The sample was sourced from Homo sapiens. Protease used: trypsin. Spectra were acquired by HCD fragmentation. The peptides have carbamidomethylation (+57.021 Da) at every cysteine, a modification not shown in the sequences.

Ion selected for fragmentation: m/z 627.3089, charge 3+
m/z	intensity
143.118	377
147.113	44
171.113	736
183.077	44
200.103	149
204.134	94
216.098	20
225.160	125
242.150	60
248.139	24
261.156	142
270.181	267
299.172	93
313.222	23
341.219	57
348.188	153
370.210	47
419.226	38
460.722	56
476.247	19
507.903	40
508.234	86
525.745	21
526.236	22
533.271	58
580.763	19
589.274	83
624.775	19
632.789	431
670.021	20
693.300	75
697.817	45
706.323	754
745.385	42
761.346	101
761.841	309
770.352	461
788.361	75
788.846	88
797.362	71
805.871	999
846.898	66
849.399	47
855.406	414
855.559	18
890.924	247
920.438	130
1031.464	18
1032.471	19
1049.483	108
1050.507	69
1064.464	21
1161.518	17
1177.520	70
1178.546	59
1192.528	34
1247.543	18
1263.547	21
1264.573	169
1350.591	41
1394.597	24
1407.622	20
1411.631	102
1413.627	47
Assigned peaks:
143.118  a2
147.113  y1
171.113  b2
200.103  int(AQ)
204.134  y2
216.098  int(SQ)
242.150  int(AVA)
261.156  y3
270.181  b3
299.172  int(VAQ)
313.222  a4
341.219  b4
348.188  y4
370.210  int(AVAQ)
419.226  y5
460.722  y10^2+
476.247  y6
533.271  y7
580.763  y12-17^2+
589.274  y12^2+
632.789  y13^2+
693.300  y8
706.323  y14^2+
761.346  y15-18^2+
761.841  y15-17^2+
770.352  y15^2+
797.362  y16-17^2+
805.871  y16^2+
846.898  y17-17^2+
849.399  y9
855.406  y17^2+
890.924  y18^2+
920.438  y10
1031.464  y11-18
1032.471  y11-18 13C
1049.483  y11
1247.543  y13-17
1264.573  y13
1411.631  y14
Likeliest peptide: VAVAQFSQEARCGGASGGK
Confidence in the match: high
Alternative assignments: none found
Mods: only the fixed ones | Monoisotopic mass: 1878.9006 Da | Error: +2.2 ppm | Matched intensity: 87% | Protein's organism: Homo sapiens | Order taken from the database: none